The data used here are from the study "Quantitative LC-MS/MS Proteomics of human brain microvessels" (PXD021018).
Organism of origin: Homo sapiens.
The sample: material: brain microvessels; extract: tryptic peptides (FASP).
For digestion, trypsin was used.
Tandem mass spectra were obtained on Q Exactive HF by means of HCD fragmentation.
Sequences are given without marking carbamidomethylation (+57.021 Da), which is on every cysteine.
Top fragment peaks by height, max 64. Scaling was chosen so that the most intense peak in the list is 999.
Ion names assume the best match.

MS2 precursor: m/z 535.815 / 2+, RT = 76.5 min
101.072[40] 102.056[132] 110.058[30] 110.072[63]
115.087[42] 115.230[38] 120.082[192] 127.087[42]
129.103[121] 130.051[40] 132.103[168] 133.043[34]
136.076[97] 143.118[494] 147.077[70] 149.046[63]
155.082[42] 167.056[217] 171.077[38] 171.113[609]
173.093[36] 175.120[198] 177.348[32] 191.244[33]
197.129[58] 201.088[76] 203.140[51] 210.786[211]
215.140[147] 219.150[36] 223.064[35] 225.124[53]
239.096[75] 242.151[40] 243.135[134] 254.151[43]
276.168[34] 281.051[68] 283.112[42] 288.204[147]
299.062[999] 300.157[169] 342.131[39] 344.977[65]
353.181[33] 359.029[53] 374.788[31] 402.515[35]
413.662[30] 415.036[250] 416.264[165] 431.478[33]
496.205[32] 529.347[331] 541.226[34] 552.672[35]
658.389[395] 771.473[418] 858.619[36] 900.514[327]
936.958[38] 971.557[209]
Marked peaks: 171.113 b2; 143.118 a2; 771.473 y6; 658.389 y5; 529.347 y4; 900.514 y7; 971.557 y8; 175.120 y1; 300.157 b3; 416.264 y3; 288.204 y2; 215.140 internal-EL-28; 243.135 internal-EL; 102.056 E immonium; 201.088 internal-AE; 225.124 internal-EL-18; 242.151 internal-LQ; 101.072 Q immonium; 173.093 internal-AE-28
Suggested sequence: VAELELQLR
Probability correct: 0.99
Matched intensity: 52%; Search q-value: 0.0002; From protein: Nuclear mitotic apparatus protein 1 (NUMA1, Q14980); Protein positions: 673-681; Measured neutral mass: 1069.615 Da; Cleavage: one end was not made by the enzyme